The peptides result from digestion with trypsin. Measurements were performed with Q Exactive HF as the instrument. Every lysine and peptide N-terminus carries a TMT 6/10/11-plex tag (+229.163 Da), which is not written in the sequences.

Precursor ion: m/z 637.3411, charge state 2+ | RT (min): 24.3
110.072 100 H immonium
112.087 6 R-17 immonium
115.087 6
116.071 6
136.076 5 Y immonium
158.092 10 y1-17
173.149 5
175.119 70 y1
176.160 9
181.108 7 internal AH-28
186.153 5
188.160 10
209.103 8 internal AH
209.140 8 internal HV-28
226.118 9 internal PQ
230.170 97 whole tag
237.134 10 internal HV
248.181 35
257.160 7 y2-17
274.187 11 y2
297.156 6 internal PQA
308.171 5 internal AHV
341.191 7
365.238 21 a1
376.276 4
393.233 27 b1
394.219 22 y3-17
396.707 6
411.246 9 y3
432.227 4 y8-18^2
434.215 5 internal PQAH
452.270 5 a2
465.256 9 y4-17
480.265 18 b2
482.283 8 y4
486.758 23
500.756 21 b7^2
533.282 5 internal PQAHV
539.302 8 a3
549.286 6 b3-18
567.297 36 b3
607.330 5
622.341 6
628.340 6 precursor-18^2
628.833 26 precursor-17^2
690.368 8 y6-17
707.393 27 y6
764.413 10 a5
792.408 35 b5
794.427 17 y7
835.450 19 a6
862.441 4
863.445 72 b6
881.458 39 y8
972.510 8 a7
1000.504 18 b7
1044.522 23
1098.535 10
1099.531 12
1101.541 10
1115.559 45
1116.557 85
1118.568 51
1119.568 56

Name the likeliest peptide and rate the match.
YSSPQAHVR, probability 0.99

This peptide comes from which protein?
Titin (TTN, A0A5F5PKC5), residues 33032 to 33040.

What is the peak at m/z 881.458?
Peak at m/z 881.458, assigned y8: the last 8 residues (SSPQAHVR), charge 1+.

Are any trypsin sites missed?
Count: 0.